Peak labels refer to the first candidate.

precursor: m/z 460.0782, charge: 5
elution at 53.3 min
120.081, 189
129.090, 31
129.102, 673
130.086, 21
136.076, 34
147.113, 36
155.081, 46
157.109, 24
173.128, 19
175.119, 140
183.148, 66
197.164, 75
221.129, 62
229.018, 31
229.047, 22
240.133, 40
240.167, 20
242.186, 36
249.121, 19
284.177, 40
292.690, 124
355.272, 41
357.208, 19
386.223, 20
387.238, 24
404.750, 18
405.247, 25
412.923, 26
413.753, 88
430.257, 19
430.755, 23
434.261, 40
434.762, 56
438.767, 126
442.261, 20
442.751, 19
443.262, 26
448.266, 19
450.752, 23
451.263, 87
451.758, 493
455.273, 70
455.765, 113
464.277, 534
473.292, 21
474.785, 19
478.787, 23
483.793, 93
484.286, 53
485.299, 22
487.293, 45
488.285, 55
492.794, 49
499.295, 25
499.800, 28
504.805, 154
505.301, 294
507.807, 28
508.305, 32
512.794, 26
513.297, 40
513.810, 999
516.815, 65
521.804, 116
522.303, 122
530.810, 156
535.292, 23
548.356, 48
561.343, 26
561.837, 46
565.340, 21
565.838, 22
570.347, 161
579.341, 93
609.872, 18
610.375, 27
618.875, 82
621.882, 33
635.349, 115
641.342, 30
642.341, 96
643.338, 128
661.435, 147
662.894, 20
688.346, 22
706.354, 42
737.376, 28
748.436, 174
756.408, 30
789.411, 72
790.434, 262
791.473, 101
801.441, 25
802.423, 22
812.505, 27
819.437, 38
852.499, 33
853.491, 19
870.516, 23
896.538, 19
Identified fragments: 175.12: y1 +R; 292.69: y4^2 +PRR; 357.21: y5^2 +E; 464.28: y7^2 +TL; 513.81: y8^2 +V; 570.35: y9^2 +I; 618.88: y10^2 +P; 412.92: y10^3; 242.19: b2 +KI; 355.27: b3 +L; 413.75: b8^2; 487.29: b9^2 +F; 530.81: b10^2 +S; 579.34: b11^2 +P; 157.11: y1-H2O; 284.18: y4-NH3^2; 455.27: y7-H2O^2; 455.77: y7-NH3^2; 504.81: y8-H2O^2; 505.30: y8-NH3^2; 561.34: y9-H2O^2; 561.84: y9-NH3^2; 609.87: y10-H2O^2; 610.38: y10-NH3^2; 404.75: b8-H2O^2; 405.25: b8-NH3^2; 478.79: b9-NH3^2; 521.80: b10-H2O^2; 522.30: b10-NH3^2; 221.13: TF-CO internal; 249.12: TF internal; 120.08: immonium F
Best hit: KILGNKATFSPIVTLEPRRR
Probability correct: 0.99
Alternatives: none
Modifications: none
Calculated mass: 2295.3539 Da
Intensity explained: 48%
Protein: Ankyrin-2 (ANK2, Q01484)
Protein positions: 1208-1227
Protein's organism: Homo sapiens
Precursor neutral mass: 2295.355 Da
Residues the ladder does not order: K1-I2, G4-T8, T14-L15, P17-R19

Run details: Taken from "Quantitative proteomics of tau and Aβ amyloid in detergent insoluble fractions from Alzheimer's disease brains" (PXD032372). Sample from Homo sapiens. Recorded for this sample: material: frontal cortex; clinical group: Alzheimer's disease. Proteins were digested with Lys-N. Note that the data were acquired on Orbitrap Eclipse with HCD fragmentation.